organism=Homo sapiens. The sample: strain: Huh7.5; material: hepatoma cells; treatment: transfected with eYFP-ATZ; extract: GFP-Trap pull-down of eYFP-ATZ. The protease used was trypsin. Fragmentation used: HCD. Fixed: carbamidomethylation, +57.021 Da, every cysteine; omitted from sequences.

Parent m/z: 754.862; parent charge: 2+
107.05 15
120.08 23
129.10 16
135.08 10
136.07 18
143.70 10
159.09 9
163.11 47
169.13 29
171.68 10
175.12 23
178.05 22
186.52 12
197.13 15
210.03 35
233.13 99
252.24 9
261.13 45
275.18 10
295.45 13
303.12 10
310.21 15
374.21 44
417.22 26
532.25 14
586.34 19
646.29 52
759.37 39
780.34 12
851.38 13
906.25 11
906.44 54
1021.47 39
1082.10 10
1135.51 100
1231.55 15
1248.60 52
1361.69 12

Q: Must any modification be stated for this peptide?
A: Yes, oxidation on M1.

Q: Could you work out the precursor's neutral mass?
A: It comes to 1507.709 Da, via (m/z − 1.00728) × 2.

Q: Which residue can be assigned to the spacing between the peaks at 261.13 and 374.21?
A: Taking the difference yields 113.08, in agreement with leucine or isoleucine (L/I), residue mass 113.08.

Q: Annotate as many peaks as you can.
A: 175.12 y1 +R, 417.22 y3 +QN, 532.25 y4 +D, 646.29 y5 +N, 759.37 y6 +L, 906.44 y7 +F, 1021.47 y8 +D, 1135.51 y9 +N, 1248.60 y10 +L, 1361.69 y11 +L, 261.13 b2 +M[+15.9949]L, 374.21 b3 +L, 1231.55 y10-NH3, 197.13 b2-CH4SO, 310.21 b3-CH4SO, 233.13 a2, 120.08 F immonium

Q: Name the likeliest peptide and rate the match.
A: M[+15.9949]LLNDFLNDQNR (99%)

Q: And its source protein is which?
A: Hydroxymethylglutaryl-CoA synthase, cytoplasmic (HMGCS1, Q01581), residues 278 to 289.

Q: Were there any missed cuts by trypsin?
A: No missed sites.